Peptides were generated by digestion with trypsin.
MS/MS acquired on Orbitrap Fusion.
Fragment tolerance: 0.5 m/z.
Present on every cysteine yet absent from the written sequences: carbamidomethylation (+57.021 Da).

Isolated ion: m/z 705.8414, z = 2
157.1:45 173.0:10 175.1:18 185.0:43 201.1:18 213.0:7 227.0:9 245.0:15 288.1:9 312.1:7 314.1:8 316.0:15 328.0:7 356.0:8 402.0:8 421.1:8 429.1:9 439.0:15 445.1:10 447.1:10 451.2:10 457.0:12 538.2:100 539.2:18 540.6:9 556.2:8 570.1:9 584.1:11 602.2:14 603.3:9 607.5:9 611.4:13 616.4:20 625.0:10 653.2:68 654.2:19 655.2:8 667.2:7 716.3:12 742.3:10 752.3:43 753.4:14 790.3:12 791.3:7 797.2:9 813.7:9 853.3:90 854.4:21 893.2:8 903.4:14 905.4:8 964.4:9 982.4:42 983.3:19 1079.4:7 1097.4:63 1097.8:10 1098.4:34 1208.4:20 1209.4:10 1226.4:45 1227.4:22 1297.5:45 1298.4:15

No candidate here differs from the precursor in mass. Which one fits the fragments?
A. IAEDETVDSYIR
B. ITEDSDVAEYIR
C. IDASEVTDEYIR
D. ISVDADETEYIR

A, that is, IAEDETVDSYIR. In terms of matched b and y ions, the counts are 14 for A, 4 for B, 6 for C and 6 for D.

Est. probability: 0.99
Fragment matches:
mz,ion
538.2,y4
853.3,y7
653.2,y5
1097.4,y9
157.1,a2
1226.4,y10
1297.5,y11
752.3,y6
185.0,b2
982.4,y8
1227.4,y10 13C
854.4,y7 13C
983.3,y8 13C
654.2,y5 13C
539.2,y4 13C
175.1,y1
1298.4,y11 13C
753.4,y6 13C
451.2,y3
288.1,y2
964.4,y8-H2O
429.1,b4
314.1,b3
1079.4,y9-H2O